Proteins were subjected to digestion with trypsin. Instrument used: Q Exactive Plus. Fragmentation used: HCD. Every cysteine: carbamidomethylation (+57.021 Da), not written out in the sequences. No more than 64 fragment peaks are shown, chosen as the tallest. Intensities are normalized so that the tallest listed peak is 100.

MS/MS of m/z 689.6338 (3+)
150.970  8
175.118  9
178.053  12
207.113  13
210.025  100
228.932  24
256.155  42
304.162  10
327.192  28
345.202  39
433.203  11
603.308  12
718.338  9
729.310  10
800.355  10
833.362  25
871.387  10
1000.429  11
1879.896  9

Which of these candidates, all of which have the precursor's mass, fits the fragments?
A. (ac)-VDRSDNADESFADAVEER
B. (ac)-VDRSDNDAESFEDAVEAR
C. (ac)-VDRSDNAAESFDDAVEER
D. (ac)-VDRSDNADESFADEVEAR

It is C, (ac)-VDRSDNAAESFDDAVEER. Matched ions (b and y): 8 for A, 3 for B, 11 for C and 6 for D.

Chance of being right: 99%
Identified fragments: 175.118 [y1], 207.113 [b3++], 304.162 [y2], 433.203 [y3], 603.308 [y5], 718.338 [y6], 729.310 [b6], 800.355 [b7], 833.362 [y7], 871.387 [b8], 1000.429 [b9]